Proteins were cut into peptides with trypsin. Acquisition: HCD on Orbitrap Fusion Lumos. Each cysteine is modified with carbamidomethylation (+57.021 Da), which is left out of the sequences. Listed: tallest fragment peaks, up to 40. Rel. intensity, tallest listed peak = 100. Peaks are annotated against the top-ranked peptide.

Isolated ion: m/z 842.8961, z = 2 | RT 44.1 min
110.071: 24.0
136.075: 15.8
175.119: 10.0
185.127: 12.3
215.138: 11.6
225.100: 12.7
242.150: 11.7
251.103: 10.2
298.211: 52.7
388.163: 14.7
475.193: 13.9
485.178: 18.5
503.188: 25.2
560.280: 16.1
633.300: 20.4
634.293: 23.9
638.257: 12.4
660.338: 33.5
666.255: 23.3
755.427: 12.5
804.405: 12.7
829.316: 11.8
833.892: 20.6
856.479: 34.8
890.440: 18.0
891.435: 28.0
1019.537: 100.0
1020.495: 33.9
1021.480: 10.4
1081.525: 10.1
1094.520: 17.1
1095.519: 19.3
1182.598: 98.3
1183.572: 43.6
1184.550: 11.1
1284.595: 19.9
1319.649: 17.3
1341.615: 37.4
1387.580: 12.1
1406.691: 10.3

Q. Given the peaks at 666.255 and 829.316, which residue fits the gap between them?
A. Taking the difference yields 163.061, in agreement with tyrosine (Y), residue mass 163.063.

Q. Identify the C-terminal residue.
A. Arginine, i.e. R.

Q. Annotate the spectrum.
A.
y1	185.13
y2	298.21
y6	755.43
y7	856.48
y8	1019.54
y9	1182.60
y10	1319.65
y10^2+	660.34
y11	1406.69
b4	503.19
b5	666.26
b6	829.32
b11	1387.58
b4-H2O	485.18
a2	251.10
a4	475.19
a5	638.26
prec-H2O^2+	833.89
internal TI	215.14
internal SH	225.10
internal IQ	242.15
internal YSH	388.16
imm H	110.07
imm Y	136.08

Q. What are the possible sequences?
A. DYSHYYTTIQDLR(+10.01) 99%

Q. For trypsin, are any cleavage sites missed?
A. Zero missed sites.

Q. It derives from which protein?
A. Keratin, type I cytoskeletal 19 (KRT19, P08727), residues 126 to 138.

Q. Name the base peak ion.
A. What appears at m/z 1019.537 is y8, namely the last 8 residues (YTTIQDLR), charge 1+.

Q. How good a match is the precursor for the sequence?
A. The theoretical value, m/z 842.8957, yields a relative error of +0.5 ppm.